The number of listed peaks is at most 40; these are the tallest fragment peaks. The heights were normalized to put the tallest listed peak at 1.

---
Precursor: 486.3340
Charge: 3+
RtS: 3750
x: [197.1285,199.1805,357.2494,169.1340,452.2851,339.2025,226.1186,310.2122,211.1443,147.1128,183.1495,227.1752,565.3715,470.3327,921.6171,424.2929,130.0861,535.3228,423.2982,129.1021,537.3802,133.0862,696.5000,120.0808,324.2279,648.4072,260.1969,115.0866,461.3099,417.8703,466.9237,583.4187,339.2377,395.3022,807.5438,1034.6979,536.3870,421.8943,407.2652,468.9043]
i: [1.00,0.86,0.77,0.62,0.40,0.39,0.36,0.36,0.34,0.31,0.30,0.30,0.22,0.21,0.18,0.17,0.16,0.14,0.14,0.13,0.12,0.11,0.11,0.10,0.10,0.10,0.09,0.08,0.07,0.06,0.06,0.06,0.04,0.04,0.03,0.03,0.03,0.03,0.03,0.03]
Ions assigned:
199.1805 → a2
357.2494 → y3
452.2851 → internal LPQL
339.2025 → internal LPQ
310.2122 → internal LPV
147.1128 → y1
227.1752 → b2
565.3715 → internal PQLII
470.3327 → y4
921.6171 → y8
130.0861 → y1-NH3
535.3228 → internal PVLPQ
423.2982 → b4
129.1021 → y1-H2O
696.5000 → y6
324.2279 → b3
648.4072 → internal PVLPQL
260.1969 → y2
461.3099 → y8++
583.4187 → y5
339.2377 → y3-H2O
395.3022 → a4
1034.6979 → y9
407.2652 → internal PVLP
Call: ILPVLPQLIIPIK [99%]
Chemical formula: C73H129N15O15
Theoretical neutral mass: 1455.9793 Da
Share of listed intensity explained: 60%
Bonds covered: 10 of 12
Taxon: Homo sapiens

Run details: Biological source: Homo sapiens. Sample details: material: ejaculated spermatozoa. Proteins were proteolysed with trypsin. Fragmentation mode: HCD.